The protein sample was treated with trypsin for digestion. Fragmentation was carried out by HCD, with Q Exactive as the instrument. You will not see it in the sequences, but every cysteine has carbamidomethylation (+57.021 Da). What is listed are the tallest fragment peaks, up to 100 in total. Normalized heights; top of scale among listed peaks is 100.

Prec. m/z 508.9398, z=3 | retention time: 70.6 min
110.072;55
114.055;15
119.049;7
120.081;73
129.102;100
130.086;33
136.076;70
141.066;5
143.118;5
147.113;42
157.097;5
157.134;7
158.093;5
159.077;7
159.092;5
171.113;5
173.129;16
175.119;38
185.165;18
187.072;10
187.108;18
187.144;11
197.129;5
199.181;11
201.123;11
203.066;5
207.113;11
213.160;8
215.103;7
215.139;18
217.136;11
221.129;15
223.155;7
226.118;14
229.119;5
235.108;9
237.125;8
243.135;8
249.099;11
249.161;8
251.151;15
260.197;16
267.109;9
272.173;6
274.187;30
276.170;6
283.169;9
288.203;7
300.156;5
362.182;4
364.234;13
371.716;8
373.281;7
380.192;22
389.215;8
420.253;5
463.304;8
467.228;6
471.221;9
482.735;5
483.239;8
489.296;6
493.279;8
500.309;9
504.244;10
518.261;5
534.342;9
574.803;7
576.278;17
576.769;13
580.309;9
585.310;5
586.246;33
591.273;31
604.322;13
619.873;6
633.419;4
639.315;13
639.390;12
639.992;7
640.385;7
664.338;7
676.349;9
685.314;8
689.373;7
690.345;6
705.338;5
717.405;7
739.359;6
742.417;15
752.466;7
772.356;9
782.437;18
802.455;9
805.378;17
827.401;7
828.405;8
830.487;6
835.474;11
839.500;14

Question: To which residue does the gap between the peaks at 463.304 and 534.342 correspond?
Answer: The interval measures 71.038 and matches alanine (A), residue mass 71.037.

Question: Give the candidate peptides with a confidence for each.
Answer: LLHVAVSDVSDDVR
Estimated confidence: secure, 99%

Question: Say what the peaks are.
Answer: H immonium (110.072) | y1-NH3 (158.093) | y1 (175.119) | a2 (199.181) | y2 (274.187) | b3 (364.234) | y3 (389.215) | b4 (463.304) | y4 (504.244) | b5 (534.342) | y5 (591.273) | b6 (633.419) | y6 (690.345) | y7 (805.378) | b8 (835.474)

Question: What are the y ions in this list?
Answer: y1, y2, y3, y4, y5, y6 and y7.

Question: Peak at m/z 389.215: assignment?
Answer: m/z 389.215, ion y3, the last 3 residues (DVR), charge 1+.